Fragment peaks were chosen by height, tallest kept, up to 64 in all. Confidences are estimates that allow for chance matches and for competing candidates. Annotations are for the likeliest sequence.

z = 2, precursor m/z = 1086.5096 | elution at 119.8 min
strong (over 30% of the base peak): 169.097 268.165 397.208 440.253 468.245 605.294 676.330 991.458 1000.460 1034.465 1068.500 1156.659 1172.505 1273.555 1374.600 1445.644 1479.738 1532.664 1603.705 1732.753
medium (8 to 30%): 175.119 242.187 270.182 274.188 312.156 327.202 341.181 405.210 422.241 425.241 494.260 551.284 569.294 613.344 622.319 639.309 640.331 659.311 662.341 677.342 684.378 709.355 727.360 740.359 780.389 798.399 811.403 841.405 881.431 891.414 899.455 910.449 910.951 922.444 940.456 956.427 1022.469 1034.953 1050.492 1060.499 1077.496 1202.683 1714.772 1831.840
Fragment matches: y1 at 175.119 | y3 at 405.210 | y5 at 639.309 | y6 at 740.359 | y7 at 841.405 | y8 at 956.427 | y10 at 1172.505 | y11 at 1273.555 | y12 at 1374.600 | y13 at 1445.644 | y14 at 1532.664 | y15 at 1603.705 | y16 at 1732.753 | y17 at 1831.840 | y19++ at 1000.460 | b4 at 341.181 | b5 at 440.253 | b6 at 569.294 | b7 at 640.331 | b8 at 727.360 | b9 at 798.399 | b10 at 899.455 | y19-H2O++ at 991.458 | b5-H2O at 422.241 | b6-H2O at 551.284 | b7-H2O at 622.319 | b8-H2O at 709.355 | b9-H2O at 780.389 | b10-H2O at 881.431 | parent-H2O++ at 1077.496 | internal PA at 169.097 | internal PAV at 268.165 | internal PAVE at 397.208 | internal PAVEA at 468.245
What it could be:
- ATPAVEASATTSEDTTSFTER: fairly confident
Chemical formula: C89H142N24O39
Precursor error: +8.3 ppm
Intensity explained: 62%
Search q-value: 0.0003
Precursor neutral mass: 2171.005 Da
Specificity: one end was not made by the enzyme

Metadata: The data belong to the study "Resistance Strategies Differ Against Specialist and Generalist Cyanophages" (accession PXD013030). Recorded for this sample: organism: Synechococcus; treatment: cyanophage infection. Protease used: trypsin. Mass spectrometer: Q Exactive. Fragmentation method: HCD.